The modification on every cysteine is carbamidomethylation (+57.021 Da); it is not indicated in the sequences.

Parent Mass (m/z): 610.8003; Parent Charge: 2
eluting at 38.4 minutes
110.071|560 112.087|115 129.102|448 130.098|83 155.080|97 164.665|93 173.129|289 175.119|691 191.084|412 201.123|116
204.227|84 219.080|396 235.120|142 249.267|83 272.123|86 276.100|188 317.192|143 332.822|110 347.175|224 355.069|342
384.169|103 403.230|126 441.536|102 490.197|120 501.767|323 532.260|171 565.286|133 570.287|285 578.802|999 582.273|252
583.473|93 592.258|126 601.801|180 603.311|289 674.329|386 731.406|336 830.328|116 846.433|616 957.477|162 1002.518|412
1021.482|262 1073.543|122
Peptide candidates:
#1 M(ox)AGVDKAEIDR: 99%
Mods: oxidation on M1
Calculated mass: 1219.5867 Da
Error: -0.5 ppm
Precursor neutral mass: 1219.586 Da
Order not shown by the fragments: M1-A2, A7-E8, I9-D10
What each peak is:
578.802	parent-CH4SO++
175.119	y1
846.433	y7
1002.518	y9
191.084	a2
219.080	b2
731.406	y6
501.767	y9++
603.311	y5
276.100	b3
601.801	parent-H2O++
403.230	y3
490.197	b5
112.087	immonium R-NH3
155.080	b2-CH4SO
272.123	int GVD

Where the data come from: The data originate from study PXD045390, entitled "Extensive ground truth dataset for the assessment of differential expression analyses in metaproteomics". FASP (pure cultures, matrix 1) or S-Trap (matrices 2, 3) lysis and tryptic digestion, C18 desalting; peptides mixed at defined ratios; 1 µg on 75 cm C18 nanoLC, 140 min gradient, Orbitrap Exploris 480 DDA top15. Cleaved with trypsin. Instrument and fragmentation method: Orbitrap Exploris 480, HCD.